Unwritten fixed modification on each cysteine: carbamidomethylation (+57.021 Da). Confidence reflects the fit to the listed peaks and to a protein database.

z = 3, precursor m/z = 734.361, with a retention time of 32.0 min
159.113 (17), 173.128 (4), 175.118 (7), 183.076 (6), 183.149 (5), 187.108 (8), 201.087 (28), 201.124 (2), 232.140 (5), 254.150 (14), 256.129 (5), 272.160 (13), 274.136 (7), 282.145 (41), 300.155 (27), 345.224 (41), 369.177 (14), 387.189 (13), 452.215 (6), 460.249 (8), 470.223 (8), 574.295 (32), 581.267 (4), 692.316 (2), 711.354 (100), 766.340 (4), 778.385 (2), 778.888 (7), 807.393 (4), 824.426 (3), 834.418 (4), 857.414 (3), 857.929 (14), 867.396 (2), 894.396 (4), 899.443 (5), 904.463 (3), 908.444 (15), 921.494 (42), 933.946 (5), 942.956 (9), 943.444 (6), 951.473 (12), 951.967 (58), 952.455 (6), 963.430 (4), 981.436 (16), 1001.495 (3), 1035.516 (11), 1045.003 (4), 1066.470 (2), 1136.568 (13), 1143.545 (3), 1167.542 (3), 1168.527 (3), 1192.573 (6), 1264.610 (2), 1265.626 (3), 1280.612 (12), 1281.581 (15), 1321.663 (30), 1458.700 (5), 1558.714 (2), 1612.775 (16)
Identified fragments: y1+ +R 175.118, y2+ +G 232.140, y3+ +L 345.224, y4+ +D 460.249, y5+ +N 574.295, y6+ +H 711.354, y7+ +I 824.426, y8+ +P 921.494, y9+ +N 1035.516, y10+ +T 1136.568, y12+ +GQ 1321.663, y13+ +H 1458.700, y14++ +P 778.385, y15+ +G 1612.775, y16++ +T 857.414, y18++ +ST 951.473, b2+ +[Acetyl]-AS 201.087, b3+ +V 300.155, b4+ +S 387.189, b13+ 1280.612, y8-NH3+ 904.463, y17-NH3++ 899.443, y18-NH3++ 942.956, b2-H2O+ 183.076, b3-H2O+ 282.145, b4-H2O+ 369.177, b5-H2O+ 470.223, a3+ 272.160, int(SV-CO) 159.113, int(SV) 187.108, int(TGP) 256.129
Best match: [Acetyl]-ASVSTTGPHGQTNPIHNDLGR
Posterior probability: 99%
Could also be: none
Chemical formula: C91H145N31O33; Share of listed intensity explained: 69%; Neutral mass: 2200.061 Da; Residues whose order the peaks leave open: A1-S2, G10-Q11

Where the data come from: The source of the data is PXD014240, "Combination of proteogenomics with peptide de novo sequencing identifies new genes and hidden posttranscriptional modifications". Material from Sordaria macrospora was analysed. Sample conditions: strain: R19027 (wild type); genotype: wild type; genome: PRJNA391581; material: mycelium; time: 7 days; medium: BMM liquid medium; method: trypsin digestion, pH 8. Digestion: trypsin.